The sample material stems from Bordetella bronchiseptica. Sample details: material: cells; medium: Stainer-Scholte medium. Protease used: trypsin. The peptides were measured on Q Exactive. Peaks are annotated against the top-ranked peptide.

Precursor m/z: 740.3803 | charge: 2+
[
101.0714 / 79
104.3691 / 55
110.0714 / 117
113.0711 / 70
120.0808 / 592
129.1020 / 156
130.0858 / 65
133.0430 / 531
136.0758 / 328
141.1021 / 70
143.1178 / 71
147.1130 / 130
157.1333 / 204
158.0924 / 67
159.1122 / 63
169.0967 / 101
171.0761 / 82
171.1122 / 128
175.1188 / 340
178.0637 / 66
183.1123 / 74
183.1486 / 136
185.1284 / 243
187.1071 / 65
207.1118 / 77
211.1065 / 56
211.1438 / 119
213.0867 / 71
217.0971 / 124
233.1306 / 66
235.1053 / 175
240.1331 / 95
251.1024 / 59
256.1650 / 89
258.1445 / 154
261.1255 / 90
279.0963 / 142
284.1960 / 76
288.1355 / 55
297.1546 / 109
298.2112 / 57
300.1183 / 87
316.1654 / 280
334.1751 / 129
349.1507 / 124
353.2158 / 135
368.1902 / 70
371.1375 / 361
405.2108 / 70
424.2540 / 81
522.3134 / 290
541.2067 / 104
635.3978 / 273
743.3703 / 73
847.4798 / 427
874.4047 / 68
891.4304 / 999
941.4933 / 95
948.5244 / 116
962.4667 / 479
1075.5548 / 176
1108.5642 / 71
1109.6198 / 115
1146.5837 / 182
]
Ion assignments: y_1 +R at 175.12, y_8 at 891.43, y_9 +A at 962.47, y_10 +L at 1075.55, y_11 +A at 1146.58, b_2 +FS at 235.11, b_3 +V at 334.18, b_4 +A at 405.21, y_1-NH3 at 158.09, y_8-NH3 at 874.40, b_2-H2O at 217.10, b_3-H2O at 316.17, a_2 at 207.11, internal APA at 240.13, internal ALA at 256.17, internal SVA at 258.14, internal VAL at 284.20, internal PAQ at 297.15, internal ALAP at 353.22, internal APAQ at 368.19, imm(Q) at 101.07, imm(F) at 120.08, imm(Y) at 136.08
Likeliest peptide: FSVALAPAQAYGER (prob. 90%)
Molecular formula: C67H102N18O20
Theoretical neutral mass: 1478.7518 Da
Error: -3.9 ppm
Share of listed intensity explained: 48%
Bond coverage: 6 of 13
Protein match: Peptidyl-prolyl cis-trans isomerase (L490_3093, A0ABR4R9E2)
Position in protein: 61-74
Taxon: Bordetella bronchiseptica
Order not shown by the fragments: F1-S2, P7-E13